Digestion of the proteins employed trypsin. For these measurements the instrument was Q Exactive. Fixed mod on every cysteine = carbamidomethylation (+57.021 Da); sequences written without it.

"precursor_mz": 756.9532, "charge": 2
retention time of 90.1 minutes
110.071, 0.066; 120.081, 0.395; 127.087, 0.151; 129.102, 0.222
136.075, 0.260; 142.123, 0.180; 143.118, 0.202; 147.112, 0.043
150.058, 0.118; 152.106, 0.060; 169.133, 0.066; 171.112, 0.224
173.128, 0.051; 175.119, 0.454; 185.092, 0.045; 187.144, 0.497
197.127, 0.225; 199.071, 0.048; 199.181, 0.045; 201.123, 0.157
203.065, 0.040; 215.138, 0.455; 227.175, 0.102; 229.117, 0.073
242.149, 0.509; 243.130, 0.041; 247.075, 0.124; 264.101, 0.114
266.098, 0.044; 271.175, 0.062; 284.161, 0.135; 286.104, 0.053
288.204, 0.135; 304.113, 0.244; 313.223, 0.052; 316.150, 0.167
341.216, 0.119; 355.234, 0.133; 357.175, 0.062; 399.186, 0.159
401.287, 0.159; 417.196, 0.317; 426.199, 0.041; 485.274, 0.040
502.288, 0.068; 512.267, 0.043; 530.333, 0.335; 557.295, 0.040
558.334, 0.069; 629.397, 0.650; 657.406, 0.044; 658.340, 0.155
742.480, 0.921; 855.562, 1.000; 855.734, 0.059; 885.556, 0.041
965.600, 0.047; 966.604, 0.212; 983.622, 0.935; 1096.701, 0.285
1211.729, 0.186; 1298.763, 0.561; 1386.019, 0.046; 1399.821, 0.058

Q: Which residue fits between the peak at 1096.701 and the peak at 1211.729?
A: Gap of 115.028 observed, consistent with residue mass 115.027 for aspartate (D).

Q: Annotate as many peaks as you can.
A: 175.119 [y1 +R] | 288.204 [y2 +L] | 401.287 [y3 +L] | 530.333 [y4 +E] | 629.397 [y5 +V] | 742.480 [y6 +I] | 855.562 [y7 +L] | 983.622 [y8 +Q] | 1096.701 [y9 +L] | 1211.729 [y10 +D] | 1298.763 [y11 +S] | 1399.821 [y12 +T] | 215.138 [b2 +LT] | 417.196 [b4 +SD] | 658.340 [b6 +LQ] | 271.175 [y2-NH3] | 966.604 [y8-NH3] | 197.127 [b2-H2O] | 284.161 [b3-H2O] | 399.186 [b4-H2O] | 512.267 [b5-H2O] | 187.144 [a2] | 199.181 [internal LI-CO] | 201.123 [internal DL-CO] | 203.065 [internal SD] | 227.175 [internal LI] | 229.117 [internal DL] | 242.149 [internal LQ] | 286.104 [internal TSD-H2O] | 304.113 [internal TSD] | 316.150 [internal SDL] | 355.234 [internal LQL] | 357.175 [internal DLQ]

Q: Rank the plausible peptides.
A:
1) LTSDLQLIVELLR - 99%

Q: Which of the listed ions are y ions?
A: y1, y2, y3, y4, y5, y6, y7, y8, y9, y10, y11 and y12.

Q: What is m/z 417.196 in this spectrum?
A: The signal at m/z 417.196 is annotated b4: the first 4 residues (LTSD), charge 1+.

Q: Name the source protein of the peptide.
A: HTH La-type RNA-binding domain-containing protein (DPMN_185403, A0A9D4I8P4), residues 238 to 250.

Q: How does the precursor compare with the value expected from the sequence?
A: We calculate m/z 756.9534, so the error is -0.3 ppm.